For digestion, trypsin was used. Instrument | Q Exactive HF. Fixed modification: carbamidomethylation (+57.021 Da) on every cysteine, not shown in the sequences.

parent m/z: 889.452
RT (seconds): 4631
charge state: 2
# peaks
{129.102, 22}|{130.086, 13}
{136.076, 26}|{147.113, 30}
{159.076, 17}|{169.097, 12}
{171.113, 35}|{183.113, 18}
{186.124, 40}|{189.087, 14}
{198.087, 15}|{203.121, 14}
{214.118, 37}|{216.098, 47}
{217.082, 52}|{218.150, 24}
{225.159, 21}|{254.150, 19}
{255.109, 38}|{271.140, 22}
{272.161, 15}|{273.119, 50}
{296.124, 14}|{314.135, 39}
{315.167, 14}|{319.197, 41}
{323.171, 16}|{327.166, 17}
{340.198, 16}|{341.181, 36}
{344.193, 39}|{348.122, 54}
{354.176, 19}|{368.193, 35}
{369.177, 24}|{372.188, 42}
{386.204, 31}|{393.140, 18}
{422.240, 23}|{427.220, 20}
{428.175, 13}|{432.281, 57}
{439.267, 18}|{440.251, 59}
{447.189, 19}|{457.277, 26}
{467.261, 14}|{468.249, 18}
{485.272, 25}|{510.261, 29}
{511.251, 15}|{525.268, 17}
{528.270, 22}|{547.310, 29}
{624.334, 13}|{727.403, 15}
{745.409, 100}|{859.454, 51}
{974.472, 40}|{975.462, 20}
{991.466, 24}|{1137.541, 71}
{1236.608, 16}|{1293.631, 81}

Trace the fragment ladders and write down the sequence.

Given a precursor m/z of 889.452 and a charge of 2+, the neutral mass equals 1776.889 Da.

The y-ion series, read from the C-terminus, with a start of 19.018 (water plus a proton):
y1 147.113: +128.095 = K
y2 218.150: +71.037 = A
y3 319.197: +101.047 = T
y4 432.281: +113.084 = L/I
y5 547.310: +115.029 = D
y7 745.409: +198.099 = tentatively P + T, order unknown
y8 859.454: +114.045 = N
y9 974.472: +115.018 = D
y10 1137.541: +163.069 = Y
y11 1236.608: +99.067 = V
y12 1293.631: +57.023 = G
Spacing between the final y ion and MH+: 484.27 = a gap (residues unknown)

b ions read from the N-terminal end; the starting point is a proton (1.007):
b2 171.113: +170.106 = tentatively A + V, or G + L/I, order unknown
b3 272.161: +101.048 = T
b4 386.204: +114.043 = N
b5 485.272: +99.068 = V

These singly charged ions give only part of the sequence: (170.106 Da)TNVGVYDN(198.099 Da)DLTAK. I and L are not distinguished.

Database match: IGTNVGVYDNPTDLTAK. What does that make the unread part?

The gap of 170.106 is IG, calculated 170.106.
The gap of 198.099 is PT, calculated 198.100.
Calculated mass 1776.889 Da; observed 1776.889 Da.

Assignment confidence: confident
Fragment matches: 129.10 (y1-H2O); 130.09 (y1-NH3); 136.08 (imm. Y); 147.11 (y1); 159.08 (GT internal); 171.11 (b2); 186.12 (NV-CO internal); 189.09 (TD-CO internal); 198.09 (TN-H2O internal); 214.12 (NV internal); 216.10 (TN internal); 217.08 (TD internal); 218.15 (y2); 254.15 (b3-H2O); 255.11 (GTN-H2O internal); 271.14 (NVG internal); 272.16 (b3); 273.12 (GTN internal); 296.12 (PTD-H2O internal); 314.14 (PTD internal); 315.17 (TNV internal); 319.20 (y3); 368.19 (b4-H2O); 369.18 (b4-NH3); 372.19 (GTNV internal); 386.20 (b4); 393.14 (YDN internal); 427.22 (PTDL internal); 428.18 (DNPT internal); 432.28 (y4); 457.28 (a5); 467.26 (b5-H2O); 468.25 (b5-NH3); 485.27 (b5); 525.27 (b6-NH3); 528.27 (PTDLT internal); 547.31 (y5); 624.33 (b7-NH3); 727.40 (y7-H2O); 745.41 (y7); 859.45 (y8); 974.47 (y9); 1137.54 (y10); 1236.61 (y11); 1293.63 (y12)